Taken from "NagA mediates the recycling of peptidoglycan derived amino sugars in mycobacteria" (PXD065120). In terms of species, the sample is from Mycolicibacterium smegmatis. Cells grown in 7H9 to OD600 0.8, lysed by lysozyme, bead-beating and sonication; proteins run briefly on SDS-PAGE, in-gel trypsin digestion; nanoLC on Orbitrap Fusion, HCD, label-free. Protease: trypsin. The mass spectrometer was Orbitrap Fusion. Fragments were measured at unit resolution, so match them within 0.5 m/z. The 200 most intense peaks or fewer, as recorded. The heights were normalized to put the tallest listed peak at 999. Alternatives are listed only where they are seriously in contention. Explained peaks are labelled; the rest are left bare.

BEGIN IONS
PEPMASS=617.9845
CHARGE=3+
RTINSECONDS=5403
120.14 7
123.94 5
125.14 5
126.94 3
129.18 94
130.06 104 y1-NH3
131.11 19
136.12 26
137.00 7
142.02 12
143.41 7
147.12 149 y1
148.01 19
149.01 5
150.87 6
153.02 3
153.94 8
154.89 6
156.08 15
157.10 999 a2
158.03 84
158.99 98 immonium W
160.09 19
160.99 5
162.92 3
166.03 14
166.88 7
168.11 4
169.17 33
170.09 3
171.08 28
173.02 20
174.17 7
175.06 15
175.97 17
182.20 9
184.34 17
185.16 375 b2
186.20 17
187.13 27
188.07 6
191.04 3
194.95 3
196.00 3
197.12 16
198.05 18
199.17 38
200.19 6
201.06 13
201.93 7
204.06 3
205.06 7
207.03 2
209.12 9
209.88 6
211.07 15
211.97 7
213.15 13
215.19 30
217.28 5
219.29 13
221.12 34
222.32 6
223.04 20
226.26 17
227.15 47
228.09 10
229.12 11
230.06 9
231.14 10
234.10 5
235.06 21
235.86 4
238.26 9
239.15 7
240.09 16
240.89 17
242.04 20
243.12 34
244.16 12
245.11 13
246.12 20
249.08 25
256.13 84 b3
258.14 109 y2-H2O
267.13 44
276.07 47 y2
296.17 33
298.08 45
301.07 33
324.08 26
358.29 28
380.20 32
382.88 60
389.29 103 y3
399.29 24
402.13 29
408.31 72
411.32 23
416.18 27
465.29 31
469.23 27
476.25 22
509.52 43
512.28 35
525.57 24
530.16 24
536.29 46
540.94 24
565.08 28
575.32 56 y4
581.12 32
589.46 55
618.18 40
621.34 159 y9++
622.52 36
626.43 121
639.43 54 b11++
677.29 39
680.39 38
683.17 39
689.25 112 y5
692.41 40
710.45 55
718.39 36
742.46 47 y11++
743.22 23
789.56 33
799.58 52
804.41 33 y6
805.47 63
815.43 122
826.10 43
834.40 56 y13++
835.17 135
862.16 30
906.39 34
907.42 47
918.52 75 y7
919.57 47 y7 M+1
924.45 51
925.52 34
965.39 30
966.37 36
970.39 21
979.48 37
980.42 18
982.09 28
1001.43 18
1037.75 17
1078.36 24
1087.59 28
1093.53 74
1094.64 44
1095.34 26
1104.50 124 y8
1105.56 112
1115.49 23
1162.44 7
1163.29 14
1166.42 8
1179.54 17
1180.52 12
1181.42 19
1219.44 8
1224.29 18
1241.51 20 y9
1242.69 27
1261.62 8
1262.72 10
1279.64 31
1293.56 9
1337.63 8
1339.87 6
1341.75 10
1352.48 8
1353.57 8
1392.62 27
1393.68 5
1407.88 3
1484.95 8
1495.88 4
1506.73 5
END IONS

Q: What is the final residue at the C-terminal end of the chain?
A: K, lysine.

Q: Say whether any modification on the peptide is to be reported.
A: No modifications to list.

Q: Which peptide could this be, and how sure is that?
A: AIAILEHWNDNWLEK [99%]

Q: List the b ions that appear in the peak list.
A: b2, b3 and b11.

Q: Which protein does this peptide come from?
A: Hydrogenase-2, large subunit (hybC, A0QUM7), residues 187 to 201.